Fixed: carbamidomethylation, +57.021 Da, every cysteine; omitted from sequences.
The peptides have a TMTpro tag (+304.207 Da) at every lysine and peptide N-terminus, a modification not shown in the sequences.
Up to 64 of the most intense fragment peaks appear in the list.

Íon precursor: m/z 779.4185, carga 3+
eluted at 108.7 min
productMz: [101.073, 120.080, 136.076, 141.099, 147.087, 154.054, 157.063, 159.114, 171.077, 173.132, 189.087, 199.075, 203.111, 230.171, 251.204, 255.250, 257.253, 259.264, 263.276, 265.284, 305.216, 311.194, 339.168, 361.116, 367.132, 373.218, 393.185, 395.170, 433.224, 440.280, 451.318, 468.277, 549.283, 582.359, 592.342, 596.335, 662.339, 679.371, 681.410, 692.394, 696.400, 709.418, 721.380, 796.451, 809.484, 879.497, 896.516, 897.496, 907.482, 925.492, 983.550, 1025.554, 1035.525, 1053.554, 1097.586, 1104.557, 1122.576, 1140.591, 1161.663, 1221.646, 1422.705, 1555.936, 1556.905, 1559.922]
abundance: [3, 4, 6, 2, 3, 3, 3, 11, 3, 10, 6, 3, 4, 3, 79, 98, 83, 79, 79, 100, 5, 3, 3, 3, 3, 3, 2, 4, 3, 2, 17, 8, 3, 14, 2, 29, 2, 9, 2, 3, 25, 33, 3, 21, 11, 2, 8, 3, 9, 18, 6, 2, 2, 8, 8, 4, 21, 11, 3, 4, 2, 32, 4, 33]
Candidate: YQLSEQSVNSSLNMK, secure
PTMs: only the fixed ones
Chemical formula: C88[13C]14H168N22[15N]4O33S
Calculated mass: 2335.2339 Da
Precursor mass error: -0.1 ppm
Explained intensity: 29%
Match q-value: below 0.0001
Neutral mass: 2335.234 Da
Fragment ions:
| m/z | ion |
|---|---|
| 451.32 | y1 |
| 582.36 | y2 |
| 696.40 | y3 |
| 809.48 | y4 |
| 896.52 | y5 |
| 983.55 | y6 |
| 1097.59 | y7 |
| 468.28 | b1 |
| 596.34 | b2 |
| 709.42 | b3 |
| 796.45 | b4 |
| 925.49 | b5 |
| 1053.55 | b6 |
| 1140.59 | b7 |
| 679.37 | y3-17 |
| 879.50 | y5-17 |
| 692.39 | b3-17 |
| 907.48 | b5-18 |
| 1122.58 | b7-18 |
| 1221.65 | b8-18 |
| 1422.71 | b10-18 |
| 440.28 | a1 |
| 897.50 | a5 |
| 1025.55 | a6 |
| 136.08 | imm Y |
| 305.22 | tag ion |

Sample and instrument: The material is from Cricetulus griseus. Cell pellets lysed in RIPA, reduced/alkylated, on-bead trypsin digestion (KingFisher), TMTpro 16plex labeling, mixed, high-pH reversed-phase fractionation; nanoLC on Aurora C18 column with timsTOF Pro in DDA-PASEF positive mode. Conditions of this sample: run type: fraction series; strain: CHO-K1 GS; material: cells; extract: tryptic peptides, high pH reversed-phase fraction; fraction: fraction 3. Proteins were digested with trypsin. The instrument was timsTOF Pro.